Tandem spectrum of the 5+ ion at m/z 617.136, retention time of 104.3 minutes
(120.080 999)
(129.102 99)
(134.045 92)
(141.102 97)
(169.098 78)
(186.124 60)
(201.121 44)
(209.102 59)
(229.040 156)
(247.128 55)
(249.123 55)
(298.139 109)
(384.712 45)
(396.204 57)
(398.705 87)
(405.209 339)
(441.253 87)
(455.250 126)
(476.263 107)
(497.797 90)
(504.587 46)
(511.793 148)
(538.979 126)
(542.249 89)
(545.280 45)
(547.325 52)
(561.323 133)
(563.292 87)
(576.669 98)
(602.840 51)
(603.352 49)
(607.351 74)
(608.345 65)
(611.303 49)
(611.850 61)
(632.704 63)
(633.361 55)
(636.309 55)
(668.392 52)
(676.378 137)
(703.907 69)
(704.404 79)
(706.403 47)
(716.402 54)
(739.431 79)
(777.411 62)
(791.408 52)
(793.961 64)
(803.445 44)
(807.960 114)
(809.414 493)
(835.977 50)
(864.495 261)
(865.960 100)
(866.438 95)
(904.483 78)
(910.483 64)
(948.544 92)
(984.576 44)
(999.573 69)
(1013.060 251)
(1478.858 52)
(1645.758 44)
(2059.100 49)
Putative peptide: (cam)-KLLSHC(cam)LLVTLAAHLPAEFTPAVHASLD (confidence 0.35); alternatively KLLSH(cam)C(cam)LLVTLAAHLPAEFTPAVHASLD (confidence 0.30); alternatively K(cam)LLSHC(cam)LLVTLAAHLPAEFTPAVHASLD (confidence 0.25)
Precursor neutral mass: 3080.644 Da
Labelled peaks, taking the likeliest candidate:
- F immonium, 120.080
- y1, 134.045
- b2-H2O²⁺, 141.102
- internal-PA, 169.098
- b1, 186.124
- internal-LS, 201.121
- internal-AH, 209.102
- y2, 247.128
- internal-FT, 249.123
- internal-PAE, 298.139
- y8-H2O²⁺, 396.204
- b6²⁺, 398.705
- y8²⁺, 405.209
- b7²⁺, 455.250
- internal-PAVHA, 476.263
- b8²⁺, 511.793
- b14³⁺, 538.979
- y5, 542.249
- b9²⁺, 561.323
- internal-PAVHAS, 563.292
- b15³⁺, 576.669
- b10-H2O²⁺, 602.840
- b10²⁺, 611.850
- b17³⁺, 632.704
- b11²⁺, 668.392
- b12²⁺, 703.907
- b12²⁺ M+1, 704.404
- b13²⁺, 739.431
- y8-H2O, 791.408
- b14²⁺, 807.960
- y8, 809.414
- b15²⁺, 864.495
- b17²⁺, 948.544
- b18²⁺, 1013.060

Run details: Sample: Homo sapiens. Protein cleavage by Lys-N. The instrument in this experiment was Orbitrap Eclipse; ions were fragmented by HCD.